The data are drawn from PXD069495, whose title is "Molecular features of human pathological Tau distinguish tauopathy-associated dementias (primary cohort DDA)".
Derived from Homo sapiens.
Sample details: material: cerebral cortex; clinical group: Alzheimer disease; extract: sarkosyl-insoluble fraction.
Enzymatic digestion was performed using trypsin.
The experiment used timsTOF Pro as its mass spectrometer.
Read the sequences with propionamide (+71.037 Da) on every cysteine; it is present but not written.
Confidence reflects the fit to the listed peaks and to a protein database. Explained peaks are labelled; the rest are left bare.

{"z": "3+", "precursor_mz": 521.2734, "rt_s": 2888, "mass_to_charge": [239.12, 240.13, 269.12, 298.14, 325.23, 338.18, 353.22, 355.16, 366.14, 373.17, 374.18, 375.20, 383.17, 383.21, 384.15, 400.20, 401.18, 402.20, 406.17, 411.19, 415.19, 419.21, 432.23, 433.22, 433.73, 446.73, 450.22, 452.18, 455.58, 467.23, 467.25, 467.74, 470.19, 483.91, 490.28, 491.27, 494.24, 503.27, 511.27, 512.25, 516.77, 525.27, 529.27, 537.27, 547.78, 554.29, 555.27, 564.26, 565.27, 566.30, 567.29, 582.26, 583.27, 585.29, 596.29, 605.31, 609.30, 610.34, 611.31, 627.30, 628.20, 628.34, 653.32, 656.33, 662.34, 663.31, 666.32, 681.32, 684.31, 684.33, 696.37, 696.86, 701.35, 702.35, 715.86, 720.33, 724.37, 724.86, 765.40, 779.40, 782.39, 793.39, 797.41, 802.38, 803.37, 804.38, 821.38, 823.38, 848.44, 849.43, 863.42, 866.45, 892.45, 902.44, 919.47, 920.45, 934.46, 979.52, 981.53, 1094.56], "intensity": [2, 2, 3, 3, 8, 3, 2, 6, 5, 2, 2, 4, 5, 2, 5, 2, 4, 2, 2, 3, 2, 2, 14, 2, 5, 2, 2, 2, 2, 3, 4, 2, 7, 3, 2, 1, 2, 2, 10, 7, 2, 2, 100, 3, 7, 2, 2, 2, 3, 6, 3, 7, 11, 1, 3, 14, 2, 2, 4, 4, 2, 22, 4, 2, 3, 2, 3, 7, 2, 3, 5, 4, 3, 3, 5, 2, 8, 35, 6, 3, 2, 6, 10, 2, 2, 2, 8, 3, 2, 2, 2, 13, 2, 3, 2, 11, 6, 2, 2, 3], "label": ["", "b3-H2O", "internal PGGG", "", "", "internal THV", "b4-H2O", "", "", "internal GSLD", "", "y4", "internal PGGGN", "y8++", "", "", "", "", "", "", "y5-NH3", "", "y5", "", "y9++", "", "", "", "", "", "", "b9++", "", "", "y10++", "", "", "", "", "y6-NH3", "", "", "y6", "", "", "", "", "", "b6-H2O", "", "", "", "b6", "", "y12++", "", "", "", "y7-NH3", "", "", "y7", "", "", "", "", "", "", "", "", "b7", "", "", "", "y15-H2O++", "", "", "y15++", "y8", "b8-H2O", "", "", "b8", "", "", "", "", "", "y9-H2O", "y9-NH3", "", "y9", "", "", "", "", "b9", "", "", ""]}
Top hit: IGSLDN[Ammonia-loss]ITHVPGGGNK
Conf.: 0.70
Close rivals: nothing close